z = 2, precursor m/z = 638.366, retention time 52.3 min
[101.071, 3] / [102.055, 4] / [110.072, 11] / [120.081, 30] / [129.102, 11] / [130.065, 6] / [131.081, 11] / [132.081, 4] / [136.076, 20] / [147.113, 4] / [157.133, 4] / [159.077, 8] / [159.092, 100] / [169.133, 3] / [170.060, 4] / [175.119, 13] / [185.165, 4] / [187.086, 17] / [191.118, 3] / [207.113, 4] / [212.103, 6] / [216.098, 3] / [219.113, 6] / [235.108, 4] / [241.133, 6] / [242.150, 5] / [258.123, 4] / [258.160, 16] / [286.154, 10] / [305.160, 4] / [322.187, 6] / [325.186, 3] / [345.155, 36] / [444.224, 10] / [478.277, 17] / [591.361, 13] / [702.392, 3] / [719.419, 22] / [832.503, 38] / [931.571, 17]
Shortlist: {"SAWVIQLGVFR": 0.99}
Modifications: none | Monoisotopic mass: 1274.7135 Da | Intensity explained: 75% | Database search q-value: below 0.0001 | Protein: Sporulation and cell division protein (VSAL_I1078, B6EIW9) | Position in protein: 109-119 | Order not fixed by the main ion series: S1-A2, G8-V9
Peak assignments:
ion	m/z
y1	175.119
y2	322.187
y4	478.277
y5	591.361
y6	719.419
y7	832.503
y8	931.571
b2	159.077
b3	345.155
b4	444.224
y2-NH3	305.160
y6-NH3	702.392
a2	131.081
internal IQ	242.150
internal AW	258.123
internal WV-CO	258.160
internal WV	286.154
imm Q	101.071
imm F	120.081
imm W	159.092

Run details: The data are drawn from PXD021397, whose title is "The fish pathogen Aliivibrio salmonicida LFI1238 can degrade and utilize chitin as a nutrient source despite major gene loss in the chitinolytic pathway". Source organism: Aliivibrio salmonicida LFI1238. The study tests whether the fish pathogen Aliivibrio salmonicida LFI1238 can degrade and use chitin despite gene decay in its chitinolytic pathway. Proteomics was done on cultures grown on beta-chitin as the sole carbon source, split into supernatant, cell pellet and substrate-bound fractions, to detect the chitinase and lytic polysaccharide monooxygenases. The sample: strain: LFI1238; medium: minimal medium with 1% beta-chitin as sole carbon source; time: mid-exponential phase. Protein cleavage by trypsin. Mass spectrometer Q Exactive, fragmentation HCD.